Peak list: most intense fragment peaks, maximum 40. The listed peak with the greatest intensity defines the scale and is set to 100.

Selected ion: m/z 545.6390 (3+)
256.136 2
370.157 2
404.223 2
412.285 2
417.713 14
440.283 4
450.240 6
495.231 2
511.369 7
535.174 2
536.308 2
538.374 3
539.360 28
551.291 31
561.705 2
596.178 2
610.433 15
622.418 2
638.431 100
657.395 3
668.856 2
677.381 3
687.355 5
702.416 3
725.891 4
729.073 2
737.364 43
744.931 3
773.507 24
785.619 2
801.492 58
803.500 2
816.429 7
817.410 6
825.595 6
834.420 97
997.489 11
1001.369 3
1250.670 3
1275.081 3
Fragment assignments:
- 450.240: y3+
- 551.291: y4+
- 737.364: y5+
- 834.420: y6+
- 417.713: y6++
- 997.489: y7+
- 440.283: b4+
- 539.360: b5+
- 638.431: b6+
- 801.492: b7+
- 816.429: y6-H2O+
- 817.410: y6-NH3+
- 511.369: a5+
- 610.433: a6+
- 773.507: a7+
Sequences that fit:
* GRLLVVYPWTQRF (confidence 0.99)
Modified residues: none
Calculated mass: 1633.9093 Da
Error: -8.6 ppm
Matched intensity: 87%
Bonds covered: 7 of 12
Neutral mass: 1633.895 Da

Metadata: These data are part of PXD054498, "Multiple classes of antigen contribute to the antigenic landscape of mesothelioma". The sample analysed here came from Homo sapiens. The study maps the HLA class I immunopeptidome of mesothelioma to find candidate vaccine antigens such as cancer-testis antigens, endogenous retrovirus peptides and modified peptides. This deposit holds four pleural effusion cell samples, one per patient with epithelioid mesothelioma, each analysed once; there is no control group. Conditions of this sample: material: pleural effusion cells; clinical group: epithelioid malignant pleural mesothelioma; extract: HLA class I peptides (W6/32 immunoprecipitation). No digest: the peptides were measured without adding a protease. What were the spectra measured on? Bruker Daltonics timsTOF series.